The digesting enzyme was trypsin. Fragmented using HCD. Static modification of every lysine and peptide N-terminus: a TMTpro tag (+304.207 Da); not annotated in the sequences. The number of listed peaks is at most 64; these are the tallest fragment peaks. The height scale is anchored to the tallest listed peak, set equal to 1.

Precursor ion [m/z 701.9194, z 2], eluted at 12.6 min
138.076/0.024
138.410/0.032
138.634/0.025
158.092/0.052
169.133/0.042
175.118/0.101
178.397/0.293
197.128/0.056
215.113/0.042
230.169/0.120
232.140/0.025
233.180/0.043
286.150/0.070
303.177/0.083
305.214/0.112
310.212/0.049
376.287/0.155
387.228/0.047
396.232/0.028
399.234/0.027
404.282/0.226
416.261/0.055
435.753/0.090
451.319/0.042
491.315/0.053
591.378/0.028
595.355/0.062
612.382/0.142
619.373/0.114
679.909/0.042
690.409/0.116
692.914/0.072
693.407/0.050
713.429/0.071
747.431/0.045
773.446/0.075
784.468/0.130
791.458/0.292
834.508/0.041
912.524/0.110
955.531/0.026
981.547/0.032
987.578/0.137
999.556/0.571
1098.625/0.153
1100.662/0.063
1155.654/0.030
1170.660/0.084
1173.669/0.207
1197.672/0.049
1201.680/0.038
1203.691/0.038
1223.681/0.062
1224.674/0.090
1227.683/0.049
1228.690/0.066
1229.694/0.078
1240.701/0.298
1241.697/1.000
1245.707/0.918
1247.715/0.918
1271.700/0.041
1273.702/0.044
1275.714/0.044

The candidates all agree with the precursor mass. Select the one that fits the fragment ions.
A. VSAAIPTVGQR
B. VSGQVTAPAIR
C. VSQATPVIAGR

C: VSQATPVIAGR.

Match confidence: near certain, 99%
Peaks accounted for: y1-NH3+ = 158.09 | y1+ = 175.12 | y2-NH3+ = 215.11 | y2+ = 232.14 | y3-NH3+ = 286.15 | y3+ = 303.18 | cleaved tag = 305.21 | internal PVI = 310.21 | a1+ = 376.29 | y4-NH3+ = 399.23 | b1+ = 404.28 | y4+ = 416.26 | b2+ = 491.32 | a3+ = 591.38 | y6-NH3+ = 595.36 | y6+ = 612.38 | b3+ = 619.37 | b4+ = 690.41 | precursor-H2O++ = 692.91 | precursor-NH3++ = 693.41 | y7+ = 713.43 | b5-H2O+ = 773.45 | y8+ = 784.47 | b5+ = 791.46 | y9+ = 912.52 | y10-H2O+ = 981.55 | b7+ = 987.58 | y10+ = 999.56 | b8+ = 1100.66